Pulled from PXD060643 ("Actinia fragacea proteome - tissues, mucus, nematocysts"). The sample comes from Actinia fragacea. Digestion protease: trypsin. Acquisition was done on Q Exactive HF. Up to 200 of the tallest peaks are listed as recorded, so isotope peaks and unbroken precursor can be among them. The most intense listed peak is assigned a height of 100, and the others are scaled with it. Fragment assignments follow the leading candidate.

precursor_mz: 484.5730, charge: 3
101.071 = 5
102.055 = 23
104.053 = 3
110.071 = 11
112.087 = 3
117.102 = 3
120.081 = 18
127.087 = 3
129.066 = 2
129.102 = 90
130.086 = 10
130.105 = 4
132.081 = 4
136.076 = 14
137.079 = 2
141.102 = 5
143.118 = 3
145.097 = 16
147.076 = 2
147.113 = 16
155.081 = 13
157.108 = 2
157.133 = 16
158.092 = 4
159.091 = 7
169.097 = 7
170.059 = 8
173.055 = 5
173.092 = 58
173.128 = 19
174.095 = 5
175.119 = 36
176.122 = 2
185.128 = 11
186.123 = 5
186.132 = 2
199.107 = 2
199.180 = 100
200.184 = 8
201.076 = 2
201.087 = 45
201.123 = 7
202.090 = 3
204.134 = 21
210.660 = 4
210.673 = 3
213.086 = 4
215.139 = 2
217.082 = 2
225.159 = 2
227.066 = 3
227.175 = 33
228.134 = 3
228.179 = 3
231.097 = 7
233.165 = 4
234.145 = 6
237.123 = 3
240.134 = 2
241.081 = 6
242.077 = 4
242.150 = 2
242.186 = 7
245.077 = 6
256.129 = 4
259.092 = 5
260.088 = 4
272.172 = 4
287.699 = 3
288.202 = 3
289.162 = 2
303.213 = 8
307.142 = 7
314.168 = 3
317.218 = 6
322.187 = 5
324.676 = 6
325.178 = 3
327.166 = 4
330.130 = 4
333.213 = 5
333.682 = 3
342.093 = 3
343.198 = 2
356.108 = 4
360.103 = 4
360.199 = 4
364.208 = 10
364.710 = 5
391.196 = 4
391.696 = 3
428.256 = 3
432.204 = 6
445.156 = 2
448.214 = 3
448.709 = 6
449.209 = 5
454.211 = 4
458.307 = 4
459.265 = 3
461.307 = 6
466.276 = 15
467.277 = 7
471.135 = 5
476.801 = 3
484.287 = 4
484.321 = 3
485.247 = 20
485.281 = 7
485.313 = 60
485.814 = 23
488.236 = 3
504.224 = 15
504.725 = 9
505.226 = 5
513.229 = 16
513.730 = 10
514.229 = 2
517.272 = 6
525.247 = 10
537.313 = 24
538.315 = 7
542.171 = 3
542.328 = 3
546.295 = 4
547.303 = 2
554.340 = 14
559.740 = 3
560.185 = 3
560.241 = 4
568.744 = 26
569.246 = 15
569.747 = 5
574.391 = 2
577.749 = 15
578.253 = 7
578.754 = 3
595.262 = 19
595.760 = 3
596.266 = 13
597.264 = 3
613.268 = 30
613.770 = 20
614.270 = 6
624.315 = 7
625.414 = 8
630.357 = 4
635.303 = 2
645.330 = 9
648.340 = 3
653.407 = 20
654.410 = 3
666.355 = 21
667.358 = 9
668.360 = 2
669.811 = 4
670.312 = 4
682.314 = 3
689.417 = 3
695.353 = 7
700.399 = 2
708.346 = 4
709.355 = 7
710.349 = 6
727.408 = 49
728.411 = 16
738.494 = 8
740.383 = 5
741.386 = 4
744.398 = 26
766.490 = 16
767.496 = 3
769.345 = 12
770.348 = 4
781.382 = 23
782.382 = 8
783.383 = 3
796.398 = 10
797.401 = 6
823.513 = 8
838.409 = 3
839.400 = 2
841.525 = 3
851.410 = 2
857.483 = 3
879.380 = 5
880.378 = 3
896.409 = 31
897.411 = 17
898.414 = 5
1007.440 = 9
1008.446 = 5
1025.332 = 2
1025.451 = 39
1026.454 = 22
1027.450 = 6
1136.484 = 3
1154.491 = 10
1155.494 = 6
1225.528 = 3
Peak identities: y1 at 175.119, y2 at 303.213, y3 at 466.276, y5 at 666.355, y5++ at 333.682, y6 at 781.382, y6++ at 391.196, y7 at 896.409, y7++ at 448.709, y8 at 1025.451, y8++ at 513.229, y9 at 1154.491, y9++ at 577.749, y10 at 1225.528, y10++ at 613.268, y11++ at 669.811, b2 at 227.175, y1-H2O at 157.108, y1-NH3 at 158.092, y5-H2O at 648.340, y5-H2O++ at 324.676, y7-NH3 at 879.380, y8-H2O at 1007.440, y8-H2O++ at 504.224, y9-H2O at 1136.484, y9-H2O++ at 568.744, a2 at 199.180, internal-LAE at 314.168, internal-AEE at 330.130, internal-EDD-H2O at 342.093, internal-EDD at 360.103, internal-AEED at 445.156, imm(E) at 102.055, imm(R-NH3) at 112.087, imm(Y) at 136.076, imm(Y) 13C at 137.079, y1 13C at 176.122, a2 13C at 200.184, b2 13C at 228.179, y5-H2O++ 13C at 325.178, y6++ 13C at 391.696, y7++ 13C at 449.209, y3 13C at 467.277, y8-H2O++ 13C at 504.725, y8-H2O++ 13C2 at 505.226, y8++ 13C at 513.730, y8++ 13C2 at 514.229, y9-H2O++ 13C at 569.246, y9-H2O++ 13C2 at 569.747, y9++ 13C at 578.253, y9++ 13C2 at 578.754, y10++ 13C at 613.770, y10++ 13C2 at 614.270, y5 13C at 667.358, y5 13C2 at 668.360, y11++ 13C at 670.312, y6 13C at 782.382, y6 13C2 at 783.383, y7-NH3 13C at 880.378, y7 13C at 897.411, y7 13C2 at 898.414, y8-H2O 13C at 1008.446, y8 13C at 1026.454, y8 13C2 at 1027.450, y9 13C at 1155.494
Candidate: LLAEEDDE(+14.02)GYKR, 30%
Measured neutral mass: 1450.697 Da